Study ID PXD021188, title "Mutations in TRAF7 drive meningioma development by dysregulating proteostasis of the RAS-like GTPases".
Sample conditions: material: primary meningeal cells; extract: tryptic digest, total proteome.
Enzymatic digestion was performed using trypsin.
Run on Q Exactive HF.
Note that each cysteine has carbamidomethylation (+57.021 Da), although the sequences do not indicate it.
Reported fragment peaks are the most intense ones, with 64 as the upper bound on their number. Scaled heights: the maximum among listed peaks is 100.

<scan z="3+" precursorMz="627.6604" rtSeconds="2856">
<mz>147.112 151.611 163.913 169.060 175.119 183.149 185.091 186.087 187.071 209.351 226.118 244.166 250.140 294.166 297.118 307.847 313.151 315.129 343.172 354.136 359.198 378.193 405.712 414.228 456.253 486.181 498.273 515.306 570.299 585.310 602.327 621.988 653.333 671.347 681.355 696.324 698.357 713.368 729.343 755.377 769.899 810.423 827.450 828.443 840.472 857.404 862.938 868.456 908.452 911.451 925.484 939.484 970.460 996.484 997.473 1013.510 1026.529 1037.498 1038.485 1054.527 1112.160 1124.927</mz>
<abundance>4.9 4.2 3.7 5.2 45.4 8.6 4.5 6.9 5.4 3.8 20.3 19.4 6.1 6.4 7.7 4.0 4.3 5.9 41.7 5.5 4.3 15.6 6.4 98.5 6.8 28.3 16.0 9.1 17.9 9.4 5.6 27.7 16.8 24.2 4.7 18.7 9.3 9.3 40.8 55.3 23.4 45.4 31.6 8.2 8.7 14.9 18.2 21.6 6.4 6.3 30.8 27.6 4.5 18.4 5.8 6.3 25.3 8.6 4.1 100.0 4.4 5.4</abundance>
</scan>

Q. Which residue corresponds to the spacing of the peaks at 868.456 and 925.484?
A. Spacing 57.028 -> glycine (G), residue mass 57.021.

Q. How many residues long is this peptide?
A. It has 17 residues.

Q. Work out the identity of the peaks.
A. y1 +R = 175.119; y4 +PSR = 515.306; y7 +PQS = 827.450; y7^2 = 414.228; y9 +GE = 1013.510; y13^2 = 713.368; y14^2 +L = 769.899; y16^2 +AD = 862.938; b3 +RAD = 343.172; b4 +L = 456.253; b5 +N = 570.299; b6 +Q = 698.357; b7 +G = 755.377; b7^2 = 378.193; b8 +I = 868.456; b9 +G = 925.484; b10 +E = 1054.527; y4-NH3 = 498.273; y5-NH3 = 585.310; y7-NH3 = 810.423; y7-NH3^2 = 405.712; y9-NH3 = 996.484; b9-NH3 = 908.452; b10-NH3 = 1037.498; a8 = 840.472; a10 = 1026.529; prec-NH3^3 = 621.988; SP internal = 185.091; QG internal = 186.087; AD internal = 187.071; PQ internal = 226.118; PQS internal = 313.151; PQSPSR internal = 653.333

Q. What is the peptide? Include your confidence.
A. RADLNQGIGEPQSPSRR, confident, 99%

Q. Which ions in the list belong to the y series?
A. y1, y4, y7, y9, y13, y14 and y16.

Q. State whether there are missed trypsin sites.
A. Yes, 2; the enzyme did not cut after R1 and R16.